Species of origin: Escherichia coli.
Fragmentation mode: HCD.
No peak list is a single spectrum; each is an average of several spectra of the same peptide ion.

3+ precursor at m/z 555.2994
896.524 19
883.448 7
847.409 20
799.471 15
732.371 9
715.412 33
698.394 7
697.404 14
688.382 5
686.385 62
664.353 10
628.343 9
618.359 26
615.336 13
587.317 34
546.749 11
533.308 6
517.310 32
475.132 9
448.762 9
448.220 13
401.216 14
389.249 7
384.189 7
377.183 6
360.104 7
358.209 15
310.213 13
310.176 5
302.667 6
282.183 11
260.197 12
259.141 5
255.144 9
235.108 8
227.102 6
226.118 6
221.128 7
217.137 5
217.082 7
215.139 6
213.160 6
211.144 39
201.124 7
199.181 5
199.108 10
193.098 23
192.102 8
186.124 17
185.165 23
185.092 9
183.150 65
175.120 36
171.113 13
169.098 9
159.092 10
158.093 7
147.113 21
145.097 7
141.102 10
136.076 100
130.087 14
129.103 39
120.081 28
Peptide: IKY(+57.02)AMIGDPTGALTR, high, 99%
Molecular formula: C73H122N20O22S
Theoretical neutral mass: 1662.8763 Da
Explained intensity: 30%
Bonds covered: 7 of 14
Species: Escherichia coli
Order not shown by the fragments: I1-A4, I6-D8, G11-A12, L13-T14
Assigned peaks: imm Y (136.076); y1-NH3+ (158.093); y1+ (175.120); y3-H2O++ (186.124); y2-NH3+ (259.141); y7++ (358.209); y3+ (389.249); y5+ (517.310); b4+ (533.308); y6+ (618.359); b5+ (664.353); y7-H2O+ (697.404); y7+ (715.412)